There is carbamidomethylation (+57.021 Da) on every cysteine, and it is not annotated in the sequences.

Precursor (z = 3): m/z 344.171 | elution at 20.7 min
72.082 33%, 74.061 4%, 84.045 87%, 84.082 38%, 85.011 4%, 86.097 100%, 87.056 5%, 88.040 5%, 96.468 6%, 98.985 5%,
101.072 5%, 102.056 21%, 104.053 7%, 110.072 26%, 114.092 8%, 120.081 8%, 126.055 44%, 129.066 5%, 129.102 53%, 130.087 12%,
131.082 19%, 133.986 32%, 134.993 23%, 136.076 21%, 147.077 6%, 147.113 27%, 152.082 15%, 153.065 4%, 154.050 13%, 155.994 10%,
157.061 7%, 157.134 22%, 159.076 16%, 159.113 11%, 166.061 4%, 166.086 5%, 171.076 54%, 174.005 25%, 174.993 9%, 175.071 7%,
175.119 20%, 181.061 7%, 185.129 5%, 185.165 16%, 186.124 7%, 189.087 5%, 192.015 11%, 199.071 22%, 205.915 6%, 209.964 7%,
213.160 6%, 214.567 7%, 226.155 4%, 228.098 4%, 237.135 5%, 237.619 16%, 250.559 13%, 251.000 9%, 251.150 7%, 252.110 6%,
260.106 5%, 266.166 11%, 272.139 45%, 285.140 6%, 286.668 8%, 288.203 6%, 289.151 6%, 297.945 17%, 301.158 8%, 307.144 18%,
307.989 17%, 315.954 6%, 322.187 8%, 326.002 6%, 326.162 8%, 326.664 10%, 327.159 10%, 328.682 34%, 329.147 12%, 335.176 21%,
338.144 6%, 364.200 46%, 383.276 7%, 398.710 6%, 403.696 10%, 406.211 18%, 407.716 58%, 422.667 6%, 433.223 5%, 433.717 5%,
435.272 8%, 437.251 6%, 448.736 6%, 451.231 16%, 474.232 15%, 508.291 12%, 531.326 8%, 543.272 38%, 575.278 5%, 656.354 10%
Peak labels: 72.082: imm. V, 74.061: y1++, 84.045: imm. E-H2O, 84.082: imm. K-NH3, 86.097: imm. L/I, 102.056: a1, 110.072: imm. H, 129.102: y1-H2O, 130.087: y1-NH3, 147.113: y1, 189.087: a2, 199.071: b2-H2O, 272.139: y4++, 301.158: y8+++, 307.144: y2, 322.187: internal-AIH, 328.682: y5++, 364.200: y6++, 398.710: y7-H2O++, 406.211: y3, 407.716: y7++, 451.231: y8++, 543.272: y4, 656.354: y5
ID: ESSAIHVCK
Probability: 99%
Could also be: none found
PTMs: only the fixed ones; Molecular formula: C42H71N13O15S; Bond coverage: 8 of 8; Species: Pristionchus pacificus

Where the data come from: Species listed for the study: Caenorhabditis briggsae and Pristionchus pacificus. Gravid adult lysate immunoprecipitation; short SDS-PAGE run, in-gel trypsin digestion, StageTip desalting; nano-LC C18 94 min gradient on Q Exactive Plus, top 10 data-dependent acquisition, label-free quantification with MaxQuant. Experimental condition: material: whole animals (gravid adults); genotype: wild type; treatment: IgG control (rabbit IgG); time: adult; extract: immunoprecipitation. Digest: trypsin. Acquisition details: instrument Q Exactive Plus, fragmentation HCD.